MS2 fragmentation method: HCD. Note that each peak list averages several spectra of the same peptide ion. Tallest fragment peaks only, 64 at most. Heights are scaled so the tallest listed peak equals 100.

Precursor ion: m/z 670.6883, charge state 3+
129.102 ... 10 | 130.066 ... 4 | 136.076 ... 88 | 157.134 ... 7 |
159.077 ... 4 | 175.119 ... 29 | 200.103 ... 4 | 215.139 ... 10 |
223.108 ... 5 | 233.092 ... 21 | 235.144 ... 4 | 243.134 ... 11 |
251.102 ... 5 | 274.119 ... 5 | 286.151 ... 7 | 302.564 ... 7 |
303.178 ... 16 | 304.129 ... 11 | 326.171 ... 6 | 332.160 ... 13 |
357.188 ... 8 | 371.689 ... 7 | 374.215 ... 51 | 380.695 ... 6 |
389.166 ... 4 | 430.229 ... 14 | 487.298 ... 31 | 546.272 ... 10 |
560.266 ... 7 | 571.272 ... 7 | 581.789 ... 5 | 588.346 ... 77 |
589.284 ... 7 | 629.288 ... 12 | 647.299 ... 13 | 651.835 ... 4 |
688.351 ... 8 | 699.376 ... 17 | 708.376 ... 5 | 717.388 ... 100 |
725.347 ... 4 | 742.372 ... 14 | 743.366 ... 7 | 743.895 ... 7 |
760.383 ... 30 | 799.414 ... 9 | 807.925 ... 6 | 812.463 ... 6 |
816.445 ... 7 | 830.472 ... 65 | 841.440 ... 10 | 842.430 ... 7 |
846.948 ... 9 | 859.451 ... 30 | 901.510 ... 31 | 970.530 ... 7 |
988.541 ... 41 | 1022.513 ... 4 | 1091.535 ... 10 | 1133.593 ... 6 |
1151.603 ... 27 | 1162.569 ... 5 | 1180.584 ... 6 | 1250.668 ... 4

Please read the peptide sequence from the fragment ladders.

The precursor sits at m/z 670.6883 with charge 3+, so the neutral mass is 2009.043 Da.

y series read C-terminus first; origin at water plus a proton (19.018):
y1 175.119: +156.101 = R
y2 303.178: +128.059 = Q
y3 374.215: +71.037 = A
y4 487.298: +113.083 = L/I
y5 588.346: +101.048 = T
y6 717.388: +129.042 = E
y7 830.472: +113.084 = L/I
y8 901.510: +71.038 = A
y9 988.541: +87.031 = S
y10 1151.603: +163.062 = Y
y11 1250.668: +99.065 = V
MH+ exceeds the last y ion by 759.38, corresponding to a gap, not read here

Series: b; read from: N-terminus; start: a proton (1.007):
b ion 560.266: +559.259 = a gap, not read here
b ion 647.299: +87.033 = S
b ion 760.383: +113.084 = L/I
b ion 859.451: +99.068 = V
b ion 1022.513: +163.062 = Y
b ion 1180.584: +158.071 = a gap, perhaps A + S, or G + T

That gives <gap 559.259>SLVYSALETLAQR; these steps do not settle the rest. Any L could be I.

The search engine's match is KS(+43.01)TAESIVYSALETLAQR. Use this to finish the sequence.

559.259 = KS(+43.01)TAE (calculated 559.260)
Its calculated mass is 2009.043 Da, and the precursor gives 2009.043.

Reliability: very high
Ion assignments: y1 +R (175.119) | y2 +Q (303.178) | y3 +A (374.215) | y4 +L (487.298) | y5 +T (588.346) | y6 +E (717.388) | y7 +L (830.472) | y8 +A (901.510) | y9 +S (988.541) | y10 +Y (1151.603) | y11 +V (1250.668) | b5 (560.266) | b6 +S (647.299) | b7 +I (760.383) | b7++ (380.695) | b8 +V (859.451) | b8++ (430.229) | b9 +Y (1022.513) | b11 +SA (1180.584) | y2-NH3 (286.151) | y3-NH3 (357.188) | y6-H2O (699.376) | y7-H2O (812.463) | y9-H2O (970.530) | y10-H2O (1133.593) | b6-H2O (629.288) | b7-H2O (742.372) | b7-H2O++ (371.689) | b8-H2O (841.440) | b8-NH3 (842.430) | b10-H2O (1091.535) | b10-H2O++ (546.272) | b11-H2O (1162.569) | b11-H2O++ (581.789) | internal SA (159.077) | internal AQ (200.103) | internal TL (215.139) | internal YS-CO (223.108) | internal YS-H2O (233.092) | internal LE (243.134) | internal YS (251.102) | internal TAES (389.166) | immonium Y (136.076) | b7-H2O isotope (743.366)